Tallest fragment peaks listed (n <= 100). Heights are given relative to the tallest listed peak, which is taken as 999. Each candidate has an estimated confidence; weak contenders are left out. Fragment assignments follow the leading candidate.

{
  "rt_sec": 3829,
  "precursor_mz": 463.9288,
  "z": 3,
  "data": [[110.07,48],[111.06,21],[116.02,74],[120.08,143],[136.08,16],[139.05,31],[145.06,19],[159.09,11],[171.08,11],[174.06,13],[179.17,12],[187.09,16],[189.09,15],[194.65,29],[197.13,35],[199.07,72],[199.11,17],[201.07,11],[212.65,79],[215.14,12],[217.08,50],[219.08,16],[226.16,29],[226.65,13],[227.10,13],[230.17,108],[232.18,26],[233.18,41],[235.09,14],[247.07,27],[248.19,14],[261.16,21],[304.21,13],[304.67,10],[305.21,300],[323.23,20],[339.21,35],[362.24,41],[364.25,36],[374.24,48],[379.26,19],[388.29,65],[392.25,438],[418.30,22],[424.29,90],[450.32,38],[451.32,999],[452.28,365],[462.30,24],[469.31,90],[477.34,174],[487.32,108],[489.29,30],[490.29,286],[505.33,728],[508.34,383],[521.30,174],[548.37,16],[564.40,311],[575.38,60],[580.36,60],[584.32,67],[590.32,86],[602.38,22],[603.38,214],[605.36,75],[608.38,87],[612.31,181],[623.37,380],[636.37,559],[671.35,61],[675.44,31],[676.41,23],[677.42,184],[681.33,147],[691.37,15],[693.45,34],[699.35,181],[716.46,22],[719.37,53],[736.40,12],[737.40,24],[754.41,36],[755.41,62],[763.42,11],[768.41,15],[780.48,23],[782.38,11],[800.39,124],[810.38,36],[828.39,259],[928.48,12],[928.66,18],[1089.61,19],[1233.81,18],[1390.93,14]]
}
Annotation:
mz,ion
219.08,int. MD-28
226.16,y1^2
247.07,int. MD
305.21,cleaved tag
364.25,a1
392.25,b1
451.32,y1
477.34,a2
487.32,b2-18
505.33,b2
508.34,y2
605.36,y3-18
608.38,a3
623.37,y3
636.37,b3
736.40,y4-18
754.41,y4
Peptide: [TMTpro]-SIMMDGK[TMTpro]
How sure: confident, 99%
PTMs: a TMTpro tag on the N-terminus and a TMTpro tag on K7 | Elemental formula: C47[13C]14H106N10[15N]4O17S2 | Calculated monoisotopic mass: 1388.7653 Da | Precursor mass error: -0.5 ppm | Intensity explained: 48% | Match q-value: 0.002 | Protein match: Glucose-6-phosphate isomerase (Gpi, Q6P6V0) | Neutral mass: 1388.765 Da

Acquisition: Organism of origin: Rattus norvegicus. Recorded for this sample: material: hippocampus; time: young adult (8 weeks old at start); tmt mix: ethanol gavage and water gavage rats; fraction: 8. Proteolysis was carried out with trypsin. Instrument of acquisition: Q Exactive HF.